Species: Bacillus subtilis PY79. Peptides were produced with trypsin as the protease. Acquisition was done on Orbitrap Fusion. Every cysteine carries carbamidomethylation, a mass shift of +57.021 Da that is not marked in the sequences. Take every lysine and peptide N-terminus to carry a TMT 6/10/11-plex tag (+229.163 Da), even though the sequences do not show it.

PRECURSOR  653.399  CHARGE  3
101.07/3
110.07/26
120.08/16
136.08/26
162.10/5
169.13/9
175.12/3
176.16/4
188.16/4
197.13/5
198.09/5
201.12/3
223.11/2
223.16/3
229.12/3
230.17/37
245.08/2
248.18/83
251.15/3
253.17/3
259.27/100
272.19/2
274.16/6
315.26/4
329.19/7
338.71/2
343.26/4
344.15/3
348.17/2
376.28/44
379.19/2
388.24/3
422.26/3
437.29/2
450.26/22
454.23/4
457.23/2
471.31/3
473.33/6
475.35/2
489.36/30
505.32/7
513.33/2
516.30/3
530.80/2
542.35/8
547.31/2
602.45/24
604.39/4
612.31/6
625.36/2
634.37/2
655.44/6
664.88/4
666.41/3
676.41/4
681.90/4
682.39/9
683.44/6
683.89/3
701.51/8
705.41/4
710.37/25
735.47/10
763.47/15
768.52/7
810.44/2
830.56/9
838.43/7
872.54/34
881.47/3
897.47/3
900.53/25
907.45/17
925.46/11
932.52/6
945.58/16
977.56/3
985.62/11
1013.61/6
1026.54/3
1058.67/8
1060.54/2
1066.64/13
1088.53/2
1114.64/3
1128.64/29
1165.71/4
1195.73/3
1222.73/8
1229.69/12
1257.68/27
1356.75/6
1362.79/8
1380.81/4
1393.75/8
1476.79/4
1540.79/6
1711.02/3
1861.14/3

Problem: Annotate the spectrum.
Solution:
376.28 → y1 +K
489.36 → y2 +I
602.45 → y3 +I
701.51 → y4 +V
830.56 → y5 +E
945.58 → y6 +D
1058.67 → y7 +L
1195.73 → y8 +H
763.47 → b5
900.53 → b6 +H
1013.61 → b7 +L
1128.64 → b8 +D
1257.68 → b9 +E
1356.75 → b10 +V
735.47 → a5
872.54 → a6
985.62 → a7
1229.69 → a9
344.15 → internal-DEV
457.23 → internal-LDEV
110.07 → H immonium
230.17 → intact tag

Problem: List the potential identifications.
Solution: PVLSHHLDEVIIK, probability 99%

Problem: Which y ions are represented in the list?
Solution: y1, y2, y3, y4, y5, y6, y7 and y8.

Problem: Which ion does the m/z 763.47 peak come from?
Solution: m/z 763.47 is labelled b5, which refers to the first 5 residues (PVLSH), charge 1+.

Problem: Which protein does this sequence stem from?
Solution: Putative lipid kinase BmrU (bmrU, P39074), residues 28 to 40.

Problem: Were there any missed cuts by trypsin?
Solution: No.